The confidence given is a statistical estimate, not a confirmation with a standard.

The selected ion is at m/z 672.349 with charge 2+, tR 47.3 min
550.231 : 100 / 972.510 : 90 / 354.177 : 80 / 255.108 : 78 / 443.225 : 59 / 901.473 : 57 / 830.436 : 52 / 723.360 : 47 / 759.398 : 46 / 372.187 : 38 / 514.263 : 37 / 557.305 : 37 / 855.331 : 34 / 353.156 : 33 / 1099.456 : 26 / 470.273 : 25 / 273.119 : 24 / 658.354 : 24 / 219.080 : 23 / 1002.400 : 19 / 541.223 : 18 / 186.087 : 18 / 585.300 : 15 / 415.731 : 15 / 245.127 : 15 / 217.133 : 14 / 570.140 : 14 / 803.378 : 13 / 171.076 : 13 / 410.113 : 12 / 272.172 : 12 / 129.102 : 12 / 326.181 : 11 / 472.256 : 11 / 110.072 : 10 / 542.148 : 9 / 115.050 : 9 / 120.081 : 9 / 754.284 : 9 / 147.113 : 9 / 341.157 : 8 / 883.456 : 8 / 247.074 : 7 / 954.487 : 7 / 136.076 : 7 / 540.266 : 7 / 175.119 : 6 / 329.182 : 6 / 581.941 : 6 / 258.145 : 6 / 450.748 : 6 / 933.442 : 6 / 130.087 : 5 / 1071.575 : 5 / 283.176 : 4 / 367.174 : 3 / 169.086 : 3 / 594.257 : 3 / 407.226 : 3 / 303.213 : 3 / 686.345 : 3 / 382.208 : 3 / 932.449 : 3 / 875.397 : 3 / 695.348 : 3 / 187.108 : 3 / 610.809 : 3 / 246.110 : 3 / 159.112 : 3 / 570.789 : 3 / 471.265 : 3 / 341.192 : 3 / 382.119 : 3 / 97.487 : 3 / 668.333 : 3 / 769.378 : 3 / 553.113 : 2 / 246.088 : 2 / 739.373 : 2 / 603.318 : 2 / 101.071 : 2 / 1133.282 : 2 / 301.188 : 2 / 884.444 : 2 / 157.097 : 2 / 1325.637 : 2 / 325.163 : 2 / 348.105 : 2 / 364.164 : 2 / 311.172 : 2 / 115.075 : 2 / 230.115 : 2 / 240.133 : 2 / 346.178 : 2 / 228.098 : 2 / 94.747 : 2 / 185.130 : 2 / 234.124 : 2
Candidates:
- (carb)-AASVAAATTSPTPR - 99%
PTMs: carbamylation on the N-terminus
Formula: C55H94N18O21
Protein: Zinc finger protein 652 (ZNF652, Q9Y2D9)
Observed mass: 1342.683 Da
Residues the ladder does not order: P11-T12
Explained peaks: 115.050 -> b1, 159.112 -> int(SV-CO), 175.119 -> y1, 186.087 -> b2, 187.108 -> int(SV), 240.133 -> int(ASV-H2O), 245.127 -> a3, 255.108 -> b3-H2O, 258.145 -> int(ASV), 272.172 -> y2, 273.119 -> b3, 329.182 -> int(ASVA), 354.177 -> b4-H2O, 372.187 -> b4, 443.225 -> b5, 470.273 -> y4, 514.263 -> b6, 557.305 -> y5, 585.300 -> b7, 658.354 -> y6, 668.333 -> b8-H2O, 686.345 -> b8, 759.398 -> y7, 769.378 -> b9-H2O, 830.436 -> y8, 883.456 -> y9-H2O, 884.444 -> y9-NH3, 901.473 -> y9, 972.510 -> y10, 1071.575 -> y11

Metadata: Organism(s): Homo sapiens. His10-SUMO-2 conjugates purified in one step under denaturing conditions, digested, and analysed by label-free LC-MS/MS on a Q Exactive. Experimental condition: strain: U2OS; extract: His10-SUMO-2 conjugate purification (denaturing). The enzyme used for digestion was trypsin. For these spectra the fragmentation method was HCD.